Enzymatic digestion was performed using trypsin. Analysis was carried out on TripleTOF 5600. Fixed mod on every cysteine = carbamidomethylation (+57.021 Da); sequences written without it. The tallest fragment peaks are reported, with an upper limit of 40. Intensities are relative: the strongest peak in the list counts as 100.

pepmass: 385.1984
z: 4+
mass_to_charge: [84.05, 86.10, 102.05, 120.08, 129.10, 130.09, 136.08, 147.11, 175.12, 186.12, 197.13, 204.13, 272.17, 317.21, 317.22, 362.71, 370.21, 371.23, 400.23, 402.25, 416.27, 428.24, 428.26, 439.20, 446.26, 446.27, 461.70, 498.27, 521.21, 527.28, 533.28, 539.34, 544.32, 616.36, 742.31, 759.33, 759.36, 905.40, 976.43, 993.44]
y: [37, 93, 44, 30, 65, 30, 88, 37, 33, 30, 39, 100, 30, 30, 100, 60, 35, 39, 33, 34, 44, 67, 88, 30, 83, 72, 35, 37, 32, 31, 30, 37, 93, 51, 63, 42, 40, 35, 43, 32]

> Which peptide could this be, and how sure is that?
- KLENCNYAVELGK (85%)

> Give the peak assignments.
  86.10 imm(L/I)
  102.05 imm(E)
  129.10 y1-H2O
  130.09 y1-NH3
  136.08 imm(Y)
  147.11 y1
  186.12 y2-H2O
  204.13 y2
  317.22 y3
  371.23 b3
  428.26 y4-H2O
  446.26 y4
  461.70 b7++
  616.36 y6
  742.31 b6-NH3
  759.36 b6
  905.40 b7-NH3
  976.43 b8-NH3
  993.44 b8

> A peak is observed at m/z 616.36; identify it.
That's y6 at m/z 616.36, in other words the last 6 residues (AVELGK), charge 1+.